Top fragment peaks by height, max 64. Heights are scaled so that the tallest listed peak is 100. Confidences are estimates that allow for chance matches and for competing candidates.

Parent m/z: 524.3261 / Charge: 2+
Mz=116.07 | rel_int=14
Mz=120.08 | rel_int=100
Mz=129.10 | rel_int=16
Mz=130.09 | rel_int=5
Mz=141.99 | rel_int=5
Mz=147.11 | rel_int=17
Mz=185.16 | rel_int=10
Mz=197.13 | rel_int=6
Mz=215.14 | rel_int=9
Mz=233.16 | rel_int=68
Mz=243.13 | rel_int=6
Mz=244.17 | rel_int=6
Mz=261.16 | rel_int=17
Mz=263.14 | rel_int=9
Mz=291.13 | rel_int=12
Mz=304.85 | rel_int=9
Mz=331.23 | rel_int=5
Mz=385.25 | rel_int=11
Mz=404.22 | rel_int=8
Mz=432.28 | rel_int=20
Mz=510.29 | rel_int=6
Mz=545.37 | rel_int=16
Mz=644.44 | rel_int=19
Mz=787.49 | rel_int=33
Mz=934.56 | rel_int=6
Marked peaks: 120.08 (imm(F)), 129.10 (y1-H2O), 130.09 (y1-NH3), 147.11 (y1), 197.13 (int IT-H2O), 215.14 (int IT), 233.16 (a2), 243.13 (int E(+14.02)V), 261.16 (b2), 263.14 (int FE(+14.02)-CO), 291.13 (int FE(+14.02)), 331.23 (y3), 385.25 (y7-H2O++), 404.22 (b3), 432.28 (y4), 545.37 (y5), 644.44 (y6), 787.49 (y7), 934.56 (y8)
ID: LFE(+14.02)VITALK
Certainty: 90%
Precursor mass error: +0.1 ppm
Intensity explained: 88%
Cleavages seen: 7 of 8
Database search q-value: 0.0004
Precursor neutral mass: 1046.638 Da
Residues the ladder does not order: A7-L8

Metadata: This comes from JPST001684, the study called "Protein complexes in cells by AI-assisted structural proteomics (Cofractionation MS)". The sample under study is from Bacillus subtilis subsp. subtilis str. 168. The sample: strain: 168. The protease here was trypsin. Which instrument? Q Exactive.